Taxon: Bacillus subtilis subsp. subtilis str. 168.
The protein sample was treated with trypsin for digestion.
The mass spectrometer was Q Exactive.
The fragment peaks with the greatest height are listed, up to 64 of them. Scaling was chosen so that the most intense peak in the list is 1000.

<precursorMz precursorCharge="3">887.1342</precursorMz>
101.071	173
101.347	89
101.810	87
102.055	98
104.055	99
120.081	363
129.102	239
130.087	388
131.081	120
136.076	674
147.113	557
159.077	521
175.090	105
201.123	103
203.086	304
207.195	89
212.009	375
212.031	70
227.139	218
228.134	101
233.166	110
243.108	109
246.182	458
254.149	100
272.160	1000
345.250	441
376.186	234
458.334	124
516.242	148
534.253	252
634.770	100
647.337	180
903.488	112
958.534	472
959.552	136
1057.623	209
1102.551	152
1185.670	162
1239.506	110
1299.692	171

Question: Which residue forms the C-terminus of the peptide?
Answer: K = lysine.

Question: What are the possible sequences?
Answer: SALFDIANESAQLNQVEEELIVVK, confident, 99%

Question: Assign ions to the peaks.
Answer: 101.071 -> immonium Q, 102.055 -> immonium E, 120.081 -> immonium F, 129.102 -> y1-H2O, 130.087 -> y1-NH3, 131.081 -> a2, 147.113 -> y1, 159.077 -> b2, 228.134 -> internal LN, 243.108 -> internal NQ, 246.182 -> y2, 254.149 -> b3-H2O, 272.160 -> b3, 345.250 -> y3, 376.186 -> internal LFD, 458.334 -> y4, 516.242 -> b5-H2O, 534.253 -> b5, 647.337 -> b6, 958.534 -> y8, 1057.623 -> y9, 1185.670 -> y10, 1299.692 -> y11

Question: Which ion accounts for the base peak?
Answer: It is b3 at m/z 272.160: the first 3 residues (SAL), charge 1+.

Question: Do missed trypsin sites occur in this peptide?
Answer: It has none.

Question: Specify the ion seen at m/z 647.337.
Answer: The annotation at m/z 647.337 is b6, which stands for the first 6 residues (SALFDI), charge 1+.